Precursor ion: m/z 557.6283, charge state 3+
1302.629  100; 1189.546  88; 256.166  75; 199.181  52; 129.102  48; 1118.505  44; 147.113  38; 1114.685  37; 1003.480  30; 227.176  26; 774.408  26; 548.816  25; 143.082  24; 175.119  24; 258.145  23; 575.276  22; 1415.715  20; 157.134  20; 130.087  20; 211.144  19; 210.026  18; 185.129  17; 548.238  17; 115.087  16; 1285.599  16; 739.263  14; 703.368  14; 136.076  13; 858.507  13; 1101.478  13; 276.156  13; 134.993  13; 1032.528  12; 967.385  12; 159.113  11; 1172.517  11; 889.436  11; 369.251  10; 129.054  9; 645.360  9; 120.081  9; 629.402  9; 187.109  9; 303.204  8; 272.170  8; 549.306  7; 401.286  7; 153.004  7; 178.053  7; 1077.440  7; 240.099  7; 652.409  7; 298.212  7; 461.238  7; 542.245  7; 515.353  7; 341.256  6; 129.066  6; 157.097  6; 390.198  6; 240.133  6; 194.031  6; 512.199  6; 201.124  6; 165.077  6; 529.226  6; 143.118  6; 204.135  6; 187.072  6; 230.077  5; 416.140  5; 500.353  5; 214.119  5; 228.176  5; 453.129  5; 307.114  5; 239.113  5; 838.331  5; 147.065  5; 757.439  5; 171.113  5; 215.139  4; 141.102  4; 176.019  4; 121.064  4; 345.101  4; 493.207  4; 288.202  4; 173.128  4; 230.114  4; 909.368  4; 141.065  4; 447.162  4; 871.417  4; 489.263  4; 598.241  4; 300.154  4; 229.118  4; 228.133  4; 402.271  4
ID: AALILADNDAKNANEK 99%
Mods: none | Molecular formula: C70H119N21O26 | Precursor error: -0.3 ppm | Source protein: CDP-diacylglycerol--inositol 3-phosphatidyltransferase (PIS1, P06197) | Protein's organism: Saccharomyces cerevisiae
Labelled peaks:
  1302.629 y(12)
  1189.546 y(11)
  256.166 b(3)
  199.181 int. LI-CO
  129.102 y(1)-H2O
  1118.505 y(10)
  147.113 y(1)
  1003.480 y(9)
  227.176 int. LI
  774.408 y(7)
  143.082 b(2)
  258.145 y(2)-H2O
  575.276 y(5)
  1415.715 y(13)
  157.134 int. AL-CO
  130.087 y(1)-NH3
  185.129 int. AL
  115.087 a(2)
  1285.599 y(12)-NH3
  703.368 y(6)
  1101.478 y(10)-NH3
  276.156 y(2)
  1172.517 y(11)-NH3
  889.436 y(8)
  369.251 b(4)
  298.212 int. ALI
  461.238 y(4)
  341.256 a(4)
  390.198 y(3)
  187.072 int. AD
  230.077 int. DN
  416.140 int. ADND
  300.154 int. LAD

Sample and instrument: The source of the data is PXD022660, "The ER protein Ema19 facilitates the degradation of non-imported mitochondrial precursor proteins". Species in the dataset: Chlamydomonas reinhardtii and Saccharomyces cerevisiae. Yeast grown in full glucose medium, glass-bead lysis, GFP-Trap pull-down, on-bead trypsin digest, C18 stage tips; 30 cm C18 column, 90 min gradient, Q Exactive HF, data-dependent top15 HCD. Conditions of this sample: material: cell lysate; medium: full medium with 2% glucose; extract: GFP-Trap co-immunoprecipitation, on-bead tryptic digest. Enzyme: trypsin. Instrument for these spectra: Q Exactive HF. Fragment m/z values are singly charged equivalents where a charge could be assigned, and as recorded otherwise.